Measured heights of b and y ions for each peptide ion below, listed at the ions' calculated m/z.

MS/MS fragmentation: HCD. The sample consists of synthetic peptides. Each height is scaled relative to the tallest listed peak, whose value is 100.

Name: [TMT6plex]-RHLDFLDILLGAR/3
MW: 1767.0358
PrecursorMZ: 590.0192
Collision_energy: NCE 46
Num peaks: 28
175.119 38 y1
193.639 4 b1++
246.156 4 y2
262.169 12 b2++
303.178 15 y3
318.711 9 b3++
376.224 100 b4++
386.271 16 b1
416.262 23 y4
449.758 12 b5++
506.301 44 b6++
523.330 4 b2
529.346 22 y5
563.814 81 b7++
620.356 6 b8++
636.414 2 b3
642.430 31 y6
676.898 1 b9++
733.440 2 b10++
751.441 15 b4
757.457 19 y7
870.541 7 y8
898.510 3 b5
1011.594 1 b6
1017.609 9 y9
1126.621 12 b7
1132.636 4 y10
1245.720 2 y11

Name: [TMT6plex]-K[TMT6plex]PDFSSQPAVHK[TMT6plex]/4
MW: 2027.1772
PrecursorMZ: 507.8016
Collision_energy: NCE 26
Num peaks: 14
257.171 55 y2++
294.218 18 b1++
306.705 9 y3++
376.276 36 y1
390.750 27 y5++
400.258 27 b3++
513.335 64 y2
551.644 9 b11+++
560.824 18 b6++
612.403 27 y3
615.346 18 y9++
624.853 100 b7++
708.898 73 b9++
758.432 36 b10++

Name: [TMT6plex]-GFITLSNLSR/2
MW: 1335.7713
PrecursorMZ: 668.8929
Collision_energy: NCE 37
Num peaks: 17
175.119 97 y1
262.151 17 y2
287.192 47 b1
375.235 10 y3
434.260 81 b2
489.278 10 y4
547.344 70 b3
576.310 15 y5
648.392 100 b4
689.394 19 y6
761.476 41 b5
790.442 42 y7
848.508 42 b6
903.526 31 y8
962.551 56 b7
1050.594 19 y9
1075.635 11 b8

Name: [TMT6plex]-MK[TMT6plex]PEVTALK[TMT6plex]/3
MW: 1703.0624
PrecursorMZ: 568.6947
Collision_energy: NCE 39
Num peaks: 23
359.738 35 b2++
361.211 46 b1
376.276 78 y1
408.264 2 b3++
472.786 100 b4++
489.360 48 y2
522.320 26 b5++
560.397 39 y3
572.844 45 b6++
608.362 30 b7++
661.445 54 y4
664.904 6 b8++
672.437 16 y8++
718.469 23 b2
760.513 22 y5
815.521 2 b3
889.556 11 y6
944.564 18 b4
986.608 61 y7
1043.632 8 b5
1144.680 8 b6
1215.717 7 b7
1328.801 2 b8

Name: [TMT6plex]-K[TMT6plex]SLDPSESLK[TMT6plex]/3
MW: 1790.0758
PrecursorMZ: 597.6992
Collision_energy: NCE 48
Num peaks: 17
294.218 24 b1++
337.734 43 b2++
376.276 69 y1
394.276 18 b3++
451.789 100 b4++
489.360 19 y2
500.316 5 b5++
543.832 4 b6++
576.392 20 y3
587.428 12 b1
608.353 3 b7++
674.460 10 b2
705.434 6 y4
787.544 2 b3
792.466 9 y5
889.519 18 y6
902.571 14 b4

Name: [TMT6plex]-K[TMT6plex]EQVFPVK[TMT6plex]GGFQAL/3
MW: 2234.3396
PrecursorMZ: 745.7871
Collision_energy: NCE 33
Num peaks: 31
132.102 7 y1
203.139 6 y2
294.218 5 b1++
331.198 2 y3
358.739 26 b2++
422.768 63 b3++
472.302 81 b4++
545.837 100 b5++
573.348 10 y9++
587.428 3 b1
594.363 7 b6++
643.897 7 b7++
646.882 3 y10++
696.416 2 y11++
716.471 3 b2
822.526 7 b8++
844.529 7 b3
851.037 2 b9++
879.548 4 b10++
943.598 10 b4
949.567 8 y7
953.082 6 b11++
1017.111 3 b12++
1048.635 3 y8
1052.630 1 b13++
1090.666 9 b5
1145.688 28 y9
1286.787 2 b7
1292.756 6 y10
1391.825 1 y11
1519.883 1 y12